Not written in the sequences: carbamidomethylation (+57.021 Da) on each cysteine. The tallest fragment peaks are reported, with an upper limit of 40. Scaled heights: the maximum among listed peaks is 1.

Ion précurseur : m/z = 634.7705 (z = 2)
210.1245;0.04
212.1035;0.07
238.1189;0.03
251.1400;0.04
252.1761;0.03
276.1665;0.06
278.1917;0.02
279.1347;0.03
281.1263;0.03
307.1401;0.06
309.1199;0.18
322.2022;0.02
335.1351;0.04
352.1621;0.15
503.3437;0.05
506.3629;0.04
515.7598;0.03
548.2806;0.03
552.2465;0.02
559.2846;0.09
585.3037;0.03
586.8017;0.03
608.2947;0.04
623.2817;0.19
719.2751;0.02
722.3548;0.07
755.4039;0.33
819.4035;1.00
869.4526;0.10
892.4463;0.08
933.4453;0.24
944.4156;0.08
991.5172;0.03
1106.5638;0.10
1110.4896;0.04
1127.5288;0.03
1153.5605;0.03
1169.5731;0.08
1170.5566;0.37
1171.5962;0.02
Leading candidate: AS[Phospho]PNPVAM[Oxidation]ETR (0.99)
Modified residues: phosphorylation on S2 and oxidation on M8
Elemental formula: C48H82N15O21PS
Theoretical neutral mass: 1267.5268 Da
Precursor mass error: -0.3 ppm
Share of listed intensity explained: 60%
Cleavages seen: 6 of 10
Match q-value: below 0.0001
Taxon: Homo sapiens
Precursor neutral mass: 1267.526 Da
Order not shown by the fragments: A1-P3, M8-E9, T10-R11
Matched peaks: y2 at 276.1665 | y4 at 552.2465 | y5 at 623.2817 | y6 at 722.3548 | y7 at 819.4035 | y8 at 933.4453 | y5-CH4SO at 559.2846 | y7-CH4SO at 755.4039 | y8-CH4SO at 869.4526 | b3-H3PO4 at 238.1189 | b4-H3PO4 at 352.1621 | b6-H3PO4 at 548.2806 | int PN at 212.1035

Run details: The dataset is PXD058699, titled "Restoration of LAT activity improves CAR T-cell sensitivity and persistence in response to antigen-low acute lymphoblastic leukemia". The sample comes from Homo sapiens. The digestion used trypsin. Measured on Q Exactive HF-X. These are deconvoluted peaks, so an ion of higher charge, the precursor included, can appear at its 1+ m/z.